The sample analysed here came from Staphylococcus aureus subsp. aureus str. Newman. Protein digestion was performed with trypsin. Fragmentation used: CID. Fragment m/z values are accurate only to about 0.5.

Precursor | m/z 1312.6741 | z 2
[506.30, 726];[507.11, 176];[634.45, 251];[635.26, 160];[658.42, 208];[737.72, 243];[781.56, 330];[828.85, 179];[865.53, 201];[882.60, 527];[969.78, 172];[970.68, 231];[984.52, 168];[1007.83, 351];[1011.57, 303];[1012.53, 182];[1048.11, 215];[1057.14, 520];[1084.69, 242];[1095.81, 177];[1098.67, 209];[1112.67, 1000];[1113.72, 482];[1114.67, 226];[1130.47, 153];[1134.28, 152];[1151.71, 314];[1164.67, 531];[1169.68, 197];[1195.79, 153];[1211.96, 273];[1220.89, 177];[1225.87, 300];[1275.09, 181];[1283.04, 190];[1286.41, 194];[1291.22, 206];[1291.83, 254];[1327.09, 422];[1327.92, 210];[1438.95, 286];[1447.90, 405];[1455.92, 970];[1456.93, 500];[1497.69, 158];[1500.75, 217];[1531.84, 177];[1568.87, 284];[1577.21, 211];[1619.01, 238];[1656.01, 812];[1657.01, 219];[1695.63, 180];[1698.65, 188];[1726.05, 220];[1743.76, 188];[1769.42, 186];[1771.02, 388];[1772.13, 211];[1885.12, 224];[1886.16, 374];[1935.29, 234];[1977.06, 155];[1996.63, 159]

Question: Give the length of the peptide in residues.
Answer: 23 residues.

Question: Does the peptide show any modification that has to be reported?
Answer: The answer is no.

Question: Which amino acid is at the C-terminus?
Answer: Lysine (K).

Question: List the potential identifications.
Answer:
1. AILVDVENDSIETLTETFKPFDK: 0.99

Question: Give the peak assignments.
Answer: 506.30 = y4 | 634.45 = y5 | 781.56 = y6 | 882.60 = y7 | 1011.57 = y8 | 1112.67 = y9 | 1225.87 = y10 | 1327.09 = y11 | 1455.92 = y12 | 1568.87 = y13 | 1656.01 = y14 | 828.85 = y14^2+ | 1771.02 = y15 | 1885.12 = y16 | 1007.83 = y17^2+ | 1057.14 = y18^2+ | 1220.89 = y21^2+ | 969.78 = b9 | 1169.68 = b11 | 865.53 = y7-17 | 1211.96 = y21-18^2+ | 1151.71 = b11-18 | 1726.05 = b16-17 | 507.11 = y4 iso1 | 1012.53 = y8 iso1 | 1113.72 = y9 iso1 | 1327.92 = y11 iso1 | 1456.93 = y12 iso1 | 1657.01 = y14 iso1 | 1772.13 = y15 iso1

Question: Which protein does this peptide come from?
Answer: Uncharacterized protein (NWMN_2048, A0A0H3KI18), residues 47 to 69.

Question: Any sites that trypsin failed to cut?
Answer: None present.

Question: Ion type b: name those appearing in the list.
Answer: b9 and b11.

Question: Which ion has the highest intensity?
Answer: The ion observed at m/z 1112.67 is y9. It represents the last 9 residues (TETFKPFDK), charge 1+.